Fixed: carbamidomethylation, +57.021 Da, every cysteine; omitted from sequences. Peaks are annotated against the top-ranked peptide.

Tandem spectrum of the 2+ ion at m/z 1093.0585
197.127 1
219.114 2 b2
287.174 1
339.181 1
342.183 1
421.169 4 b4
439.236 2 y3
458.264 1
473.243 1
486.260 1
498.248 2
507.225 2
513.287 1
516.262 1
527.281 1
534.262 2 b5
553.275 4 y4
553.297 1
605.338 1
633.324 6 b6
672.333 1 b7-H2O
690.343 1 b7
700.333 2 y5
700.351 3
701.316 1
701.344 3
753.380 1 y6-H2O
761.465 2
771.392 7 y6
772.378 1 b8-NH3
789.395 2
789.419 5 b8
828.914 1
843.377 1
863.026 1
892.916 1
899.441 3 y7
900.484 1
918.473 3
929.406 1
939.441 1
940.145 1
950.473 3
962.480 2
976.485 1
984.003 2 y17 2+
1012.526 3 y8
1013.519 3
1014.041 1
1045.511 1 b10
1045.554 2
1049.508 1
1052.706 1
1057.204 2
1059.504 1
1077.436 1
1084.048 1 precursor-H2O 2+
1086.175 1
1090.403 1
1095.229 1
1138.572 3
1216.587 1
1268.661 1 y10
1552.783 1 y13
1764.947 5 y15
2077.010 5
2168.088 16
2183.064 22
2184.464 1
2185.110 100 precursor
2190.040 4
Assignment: FAN(+0.98)SLVGVQQQLQAFNTYR [95%]
Modified residues: deamidation on N3 | Formula: C98H149N27O30 | Calculated monoisotopic mass: 2184.0964 Da | Matched intensity: 58% | From protein: Spectrin beta chain, non-erythrocytic 1 (Sptbn1, Q62261) | Species: Mus musculus | Order not shown by the fragments: F1-A2, N3-S4, T17-R19

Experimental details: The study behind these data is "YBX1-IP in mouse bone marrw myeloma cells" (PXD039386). Taxonomy: Mus musculus. Proteins interacting with YBX1 were immunoprecipitated from total lysate of mouse bone marrow myeloma cells using a YBX1 antibody and identified by mass spectrometry. The peptides result from digestion with trypsin. For these measurements the instrument was Q Exactive HF and fragmentation was done by CID.